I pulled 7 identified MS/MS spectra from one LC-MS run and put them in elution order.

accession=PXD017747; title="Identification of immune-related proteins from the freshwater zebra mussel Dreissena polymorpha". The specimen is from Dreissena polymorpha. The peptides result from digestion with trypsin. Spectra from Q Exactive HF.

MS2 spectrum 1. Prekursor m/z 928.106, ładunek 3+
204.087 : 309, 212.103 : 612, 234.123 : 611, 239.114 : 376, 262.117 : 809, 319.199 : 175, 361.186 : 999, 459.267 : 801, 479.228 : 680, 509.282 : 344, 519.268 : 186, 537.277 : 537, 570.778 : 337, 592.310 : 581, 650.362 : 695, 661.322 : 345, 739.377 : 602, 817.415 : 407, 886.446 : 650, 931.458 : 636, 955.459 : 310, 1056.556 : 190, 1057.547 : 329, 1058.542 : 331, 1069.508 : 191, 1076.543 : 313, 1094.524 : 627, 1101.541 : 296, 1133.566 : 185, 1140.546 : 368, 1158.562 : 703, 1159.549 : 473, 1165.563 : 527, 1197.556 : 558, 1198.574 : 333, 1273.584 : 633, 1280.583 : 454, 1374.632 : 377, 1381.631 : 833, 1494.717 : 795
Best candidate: HTGAGILSM[Oxidation]ANAGPNTN[Deamidated]GSQFFLC[Carbamidomethyl]TAK (98%)
Observed mass: 2781.296 Da
Fragment annotation:
361.186 → y6-H2O++
1158.562 → y10
650.362 → b7
479.228 → y4
886.446 → y7
1273.584 → y11
212.103 → int(PN)
739.377 → y6
592.310 → y5
1197.556 → b13
537.277 → b6
1374.632 → y12
239.114 → b2
1140.546 → b12
509.282 → a6
570.778 → b12++
1076.543 → b12-CH4SO
955.459 → b10
1101.541 → y9
1069.508 → b11
519.268 → b6-H2O
1133.566 → b13-CH4SO
319.199 → y3

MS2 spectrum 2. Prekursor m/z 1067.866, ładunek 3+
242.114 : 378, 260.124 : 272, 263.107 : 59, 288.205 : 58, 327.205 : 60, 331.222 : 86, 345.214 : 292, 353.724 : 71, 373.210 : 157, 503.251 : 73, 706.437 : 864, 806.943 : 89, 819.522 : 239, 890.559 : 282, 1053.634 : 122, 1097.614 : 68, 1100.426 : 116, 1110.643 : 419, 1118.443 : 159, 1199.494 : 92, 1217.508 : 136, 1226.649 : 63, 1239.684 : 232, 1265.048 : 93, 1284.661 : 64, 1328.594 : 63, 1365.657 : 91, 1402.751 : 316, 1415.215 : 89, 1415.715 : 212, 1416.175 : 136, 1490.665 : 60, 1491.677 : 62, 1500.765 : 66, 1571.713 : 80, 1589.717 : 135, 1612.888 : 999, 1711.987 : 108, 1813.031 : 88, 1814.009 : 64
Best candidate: TTGIVM[Dioxidation]DSGDGVSHTVPIYEGYALPHAILR (85%)
Observed mass: 3200.576 Da
Fragment annotation:
1612.888 → y14
706.437 → y6
1110.643 → y10
242.114 → b3-H2O
1402.751 → y12
345.214 → y6-NH3++
890.559 → y8
260.124 → b3
819.522 → y7
1239.684 → y11
1415.715 → y26++ M+1
373.210 → b4
1589.717 → b16
1053.634 → y9
1365.657 → b26++
1415.215 → y26++
806.943 → y14++
1813.031 → y16
1571.713 → b16-H2O
503.251 → int(PIYE)
353.724 → y6++
1226.649 → y23++
1491.677 → b15 M+1
1490.665 → b15
263.107 → int(VM[Dioxidation])
288.205 → y2

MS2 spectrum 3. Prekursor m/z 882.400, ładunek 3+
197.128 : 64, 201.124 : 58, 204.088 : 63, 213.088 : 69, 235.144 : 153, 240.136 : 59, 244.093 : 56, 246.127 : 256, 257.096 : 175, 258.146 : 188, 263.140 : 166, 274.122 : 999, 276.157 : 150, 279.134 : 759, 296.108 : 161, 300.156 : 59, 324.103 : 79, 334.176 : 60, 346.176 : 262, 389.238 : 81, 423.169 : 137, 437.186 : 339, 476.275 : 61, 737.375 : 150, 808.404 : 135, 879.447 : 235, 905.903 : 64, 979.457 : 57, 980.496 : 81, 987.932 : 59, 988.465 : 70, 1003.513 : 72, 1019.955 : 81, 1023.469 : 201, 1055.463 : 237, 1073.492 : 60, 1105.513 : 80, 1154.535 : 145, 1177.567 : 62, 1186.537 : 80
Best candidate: LC[Carbamidomethyl]YVALDFEQEMKTAASSSSLEK with a calcium ion in place of two protons (+37.947 Da); the site is not settled (90%)
Protein match: Actin (DPMN_090904, A0A9D4QZH6); Observed mass: 2644.178 Da
Fragment annotation:
274.122 → b2
437.186 → b3
246.127 → a2
1055.463 → y19++
879.447 → y9
258.146 → y2-H2O
263.140 → int(YV)
296.108 → int(C[Carbamidomethyl]Y-CO)
235.144 → int(YV-CO)
276.157 → y2
737.375 → y7
423.169 → int(C[Carbamidomethyl]YV)
808.404 → y8
389.238 → y3
980.496 → y10
1019.955 → y18++
1186.537 → y21++
324.103 → int(C[Carbamidomethyl]Y)
905.903 → y16++
476.275 → y4
334.176 → int(YVA)
300.156 → int(ALD)
201.124 → int(SL)

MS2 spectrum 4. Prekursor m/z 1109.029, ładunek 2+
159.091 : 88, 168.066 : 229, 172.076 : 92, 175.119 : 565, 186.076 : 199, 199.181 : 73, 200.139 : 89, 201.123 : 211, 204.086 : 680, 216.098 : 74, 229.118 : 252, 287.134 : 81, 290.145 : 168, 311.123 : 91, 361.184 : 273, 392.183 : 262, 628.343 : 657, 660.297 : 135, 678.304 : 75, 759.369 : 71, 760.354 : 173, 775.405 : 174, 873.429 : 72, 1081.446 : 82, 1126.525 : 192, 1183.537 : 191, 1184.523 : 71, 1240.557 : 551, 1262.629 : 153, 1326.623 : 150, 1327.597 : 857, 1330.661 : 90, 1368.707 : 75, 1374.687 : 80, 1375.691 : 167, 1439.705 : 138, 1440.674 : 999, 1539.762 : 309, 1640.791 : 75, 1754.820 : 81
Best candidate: DLYANTVLSGGSTM[Dioxidation]FPGIADR (90%)
Observed mass: 2216.043 Da
Fragment annotation:
1440.674 → y14
1327.597 → y13
628.343 → y6
175.119 → y1
1240.557 → y12
1539.762 → y15
361.184 → y3
392.183 → b3
229.118 → b2
201.123 → a2
1126.525 → y10
1183.537 → y11
775.405 → y7
760.354 → b7-NH3
290.145 → y2
660.297 → b6-H2O
287.134 → int(ANT)
1754.820 → y17
678.304 → b6
1640.791 → y16
216.098 → int(NT)
873.429 → b8-NH3
759.369 → b7-H2O

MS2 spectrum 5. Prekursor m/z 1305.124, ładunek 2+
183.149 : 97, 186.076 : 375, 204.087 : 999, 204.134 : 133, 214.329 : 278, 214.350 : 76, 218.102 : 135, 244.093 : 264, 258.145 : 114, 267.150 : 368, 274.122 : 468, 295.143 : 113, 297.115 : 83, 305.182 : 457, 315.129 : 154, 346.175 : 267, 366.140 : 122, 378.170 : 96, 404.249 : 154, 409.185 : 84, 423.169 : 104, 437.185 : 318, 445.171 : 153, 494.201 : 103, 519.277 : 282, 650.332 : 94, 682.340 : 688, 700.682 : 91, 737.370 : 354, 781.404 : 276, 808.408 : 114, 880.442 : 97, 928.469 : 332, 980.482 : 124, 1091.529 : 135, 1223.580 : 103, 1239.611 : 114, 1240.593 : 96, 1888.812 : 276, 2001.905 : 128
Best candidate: LC[Carbamidomethyl]YVALDFEQEMKTAASSSSLEK at M+2 (90%)
Protein match: Actin (DPMN_090904, A0A9D4QZH6); Observed mass: 2608.233 Da (M+2 peak)
Fragment annotation:
274.122 → b2
737.370 → y7
437.185 → b3
980.482 → y10
1239.611 → y12
258.145 → y2-H2O
808.408 → y8
423.169 → int(C[Carbamidomethyl]YV)
650.332 → y6
409.185 → a3

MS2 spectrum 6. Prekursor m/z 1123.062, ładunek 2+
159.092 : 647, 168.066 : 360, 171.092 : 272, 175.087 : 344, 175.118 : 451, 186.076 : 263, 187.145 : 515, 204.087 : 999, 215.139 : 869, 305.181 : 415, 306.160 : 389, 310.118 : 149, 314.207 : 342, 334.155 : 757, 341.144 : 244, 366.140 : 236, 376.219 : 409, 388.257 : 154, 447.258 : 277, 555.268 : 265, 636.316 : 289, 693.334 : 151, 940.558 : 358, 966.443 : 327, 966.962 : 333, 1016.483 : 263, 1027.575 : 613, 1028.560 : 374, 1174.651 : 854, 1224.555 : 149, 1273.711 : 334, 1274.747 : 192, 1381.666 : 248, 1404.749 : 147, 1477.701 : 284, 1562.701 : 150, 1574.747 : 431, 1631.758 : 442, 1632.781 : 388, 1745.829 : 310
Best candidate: TIVWNGPPGVFEFANFAAGTK + a sodium ion in place of a proton (+21.982 Da) (site open) (90%)
Protein match: Phosphoglycerate kinase (DPMN_103136, A0A9D4H9A4); Observed mass: 2244.109 Da
Fragment annotation:
215.139 → b2
159.092 → immonium W
187.145 → a2
1631.758 → y16
1574.747 → y15
305.181 → y3
376.219 → y4
314.207 → b3
966.443 → y18++
1745.829 → y17
1477.701 → y14
447.258 → y5
1224.555 → y11

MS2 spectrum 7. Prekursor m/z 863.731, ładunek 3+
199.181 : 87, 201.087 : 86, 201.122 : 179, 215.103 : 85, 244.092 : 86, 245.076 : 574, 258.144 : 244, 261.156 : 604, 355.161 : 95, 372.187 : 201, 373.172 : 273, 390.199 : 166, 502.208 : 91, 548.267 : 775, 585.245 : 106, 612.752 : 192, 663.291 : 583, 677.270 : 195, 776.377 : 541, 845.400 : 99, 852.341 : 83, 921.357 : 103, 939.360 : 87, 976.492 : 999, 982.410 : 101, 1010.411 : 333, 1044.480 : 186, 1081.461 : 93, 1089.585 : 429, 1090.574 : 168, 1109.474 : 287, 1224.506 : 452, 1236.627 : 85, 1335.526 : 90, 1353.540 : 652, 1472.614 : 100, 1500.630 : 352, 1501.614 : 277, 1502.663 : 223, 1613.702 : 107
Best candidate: SGLDEADQTAVDEFLLSLDGTENK with a sodium ion in place of a proton (+21.982 Da) (unlocalised) (90%)
Protein match: Enolase (DPMN_159151, A0A9D4IQG2); Observed mass: 2588.171 Da
Fragment annotation:
976.492 → y9
548.267 → y5
1353.540 → b13
261.156 → y2
663.291 → y6
245.076 → int(DE)
776.377 → y7
1224.506 → b12
1089.585 → y10
1500.630 → b14
1010.411 → b10
1109.474 → b11
373.172 → b4
258.144 → b3
372.187 → y3-H2O
1044.480 → y19++
201.122 → int(LS)
390.199 → y3
1613.702 → b15
921.357 → b9-H2O
982.410 → a10
1472.614 → a14
845.400 → y8-H2O
355.161 → b4-H2O
502.208 → b5
1335.526 → b13-H2O
939.360 → b9
244.092 → int(EN)
201.087 → int(EA)
215.103 → int(VD)
1236.627 → y11